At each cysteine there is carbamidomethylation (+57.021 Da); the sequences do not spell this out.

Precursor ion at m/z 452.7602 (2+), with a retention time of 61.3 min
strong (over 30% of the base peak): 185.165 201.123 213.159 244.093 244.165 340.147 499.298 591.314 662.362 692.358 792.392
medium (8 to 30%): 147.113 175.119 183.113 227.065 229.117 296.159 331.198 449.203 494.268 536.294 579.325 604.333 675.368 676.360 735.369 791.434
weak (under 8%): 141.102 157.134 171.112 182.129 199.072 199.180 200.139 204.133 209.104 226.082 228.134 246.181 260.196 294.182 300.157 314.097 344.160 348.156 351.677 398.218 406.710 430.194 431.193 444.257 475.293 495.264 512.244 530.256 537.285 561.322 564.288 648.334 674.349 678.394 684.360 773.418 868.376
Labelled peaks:
147.113 → y1
185.165 → a2
213.159 → b2
244.165 → y2
296.159 → y5(2+)
331.198 → y3
348.156 → internal PYS
449.203 → internal TPYS
591.314 → y5
674.349 → y6-18
692.358 → y6
773.418 → y7-18
791.434 → y7
Leading candidate: LVTPYSPK (confident, 99%)
Chemical formula: C43H69N9O12
Error: -0.8 ppm
Observed mass: 903.506 Da
Order not fixed by the main ion series: P4-Y5
Likely interfering peptide: LGMENTLK, 2+, precursor 453.24. Ions: b2 171.112, y2 260.196, b4 431.193, y5 604.333, y6 735.369, y7 792.392

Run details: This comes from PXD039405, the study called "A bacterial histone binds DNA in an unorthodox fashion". Recorded for this sample: organism: Bdellovibrio bacteriovorus; material: cells; extract: whole cell extract; method: Q Exactive, HCD, 120 min gradient. Digestion was done with trypsin. Precursor fragmentation: HCD.